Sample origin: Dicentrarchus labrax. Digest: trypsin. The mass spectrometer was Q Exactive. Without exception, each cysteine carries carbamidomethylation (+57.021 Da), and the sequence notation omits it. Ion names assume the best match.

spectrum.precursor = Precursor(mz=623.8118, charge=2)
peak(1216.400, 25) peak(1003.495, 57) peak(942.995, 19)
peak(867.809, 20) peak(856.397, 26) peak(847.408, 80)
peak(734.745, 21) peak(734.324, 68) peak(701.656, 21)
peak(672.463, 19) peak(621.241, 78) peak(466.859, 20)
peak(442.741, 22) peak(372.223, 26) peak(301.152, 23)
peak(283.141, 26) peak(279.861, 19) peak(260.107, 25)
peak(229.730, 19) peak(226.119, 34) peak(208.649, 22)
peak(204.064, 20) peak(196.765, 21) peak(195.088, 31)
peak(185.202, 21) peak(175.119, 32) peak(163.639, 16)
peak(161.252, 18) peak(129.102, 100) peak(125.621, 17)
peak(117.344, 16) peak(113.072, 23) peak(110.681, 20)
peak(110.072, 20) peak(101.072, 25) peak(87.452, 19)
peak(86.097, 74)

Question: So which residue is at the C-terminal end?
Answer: R, arginine.

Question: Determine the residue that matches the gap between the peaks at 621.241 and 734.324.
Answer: The observed gap, 113.083, agrees with the residue mass of leucine or isoleucine (L/I), 113.084.

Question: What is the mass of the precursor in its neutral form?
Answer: Applying (m/z − 1.00728) × 2 yields 1245.609 Da.

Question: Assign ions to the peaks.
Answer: {"175.119": "y1", "621.241": "y6", "734.324": "y7", "847.408": "y8", "1003.495": "y10", "301.152": "b3", "226.119": "b2-18", "283.141": "b3-18", "86.097": "imm. L/I"}

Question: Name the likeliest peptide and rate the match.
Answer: DKGVLLGGCGDR, 99%

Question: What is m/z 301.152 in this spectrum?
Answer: Peak at m/z 301.152, assigned b3: the first 3 residues (DKG), charge 1+.

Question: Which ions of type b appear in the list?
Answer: b3.

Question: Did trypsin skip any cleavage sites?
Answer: 1 in total, after K2.